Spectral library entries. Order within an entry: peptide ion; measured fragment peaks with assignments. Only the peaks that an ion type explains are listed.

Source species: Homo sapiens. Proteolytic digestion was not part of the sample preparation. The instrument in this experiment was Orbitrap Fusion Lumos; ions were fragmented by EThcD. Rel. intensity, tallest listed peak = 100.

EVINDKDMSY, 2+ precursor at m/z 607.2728
136.076 (15) "imm(Y)"
201.124 (34) "a2"
627.255 (57) "z5"
628.266 (24) "z5+H"
716.391 (24) "c6"
742.289 (49) "z6"
831.430 (54) "c7"
962.468 (32) "c8"
969.415 (17) "z8"
1049.499 (100) "c9"
Probability: 0.99

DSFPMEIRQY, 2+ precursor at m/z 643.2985
120.081 (32) "imm(F)"
136.077 (3) "imm(Y)"
201.107 (7) "int. PM-CO"
229.101 (3) "int. PM"
358.147 (6) "int. PME"
450.225 (65) "z3"
466.244 (10) "y3"
563.312 (10) "z4"
579.326 (20) "y4"
692.350 (36) "z5"
708.372 (20) "y5"
823.393 (35) "z6"
824.397 (38) "z6+H"
839.410 (31) "y6"
936.462 (41) "y7"
993.486 (74) "c8"
1067.511 (8) "z8"
1083.526 (8) "y8"
1121.544 (100) "c9"
1153.548 (13) "y9-NH3"
1154.545 (13) "z9"
Probability: 0.99

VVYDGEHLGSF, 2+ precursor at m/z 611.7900
110.071 (4) "imm(H)"
136.075 (10) "imm(Y)"
171.150 (30) "a2"
199.145 (7) "b2"
251.150 (4) "int. HL"
324.132 (6) "int. GEH"
439.158 (4) "int. DGEH"
544.264 (12) "z5"
545.273 (40) "z5+H"
560.284 (8) "y5"
673.311 (9) "z6"
674.319 (12) "z6+H"
730.329 (5) "z7"
731.338 (11) "z7+H"
746.348 (8) "y7"
800.355 (5) "b7"
816.382 (6) "c7-H"
817.387 (59) "c7"
845.357 (21) "z8"
846.364 (27) "z8+H"
861.372 (7) "y8"
913.437 (4) "b8"
929.468 (4) "c8-H"
930.472 (16) "c8"
987.491 (37) "c9"
1008.409 (6) "z9"
1024.439 (10) "y9"
1074.524 (100) "c10"
1107.495 (10) "z10"
Probability: 0.99

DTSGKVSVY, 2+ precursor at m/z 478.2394
136.076 (11) "imm(Y)"
182.082 (12) "y1"
186.124 (9) "int. GK"
189.088 (17) "a2"
273.155 (10) "int. SGK"
489.229 (11) "b5"
506.263 (15) "c5"
570.297 (8) "b6-H2O"
579.330 (20) "z5"
588.305 (18) "b6"
605.329 (27) "c6"
675.329 (6) "b7"
692.359 (25) "c7"
739.400 (11) "y7"
774.403 (17) "b8"
791.429 (100) "c8"
823.423 (40) "y8-NH3"
Probability: 0.99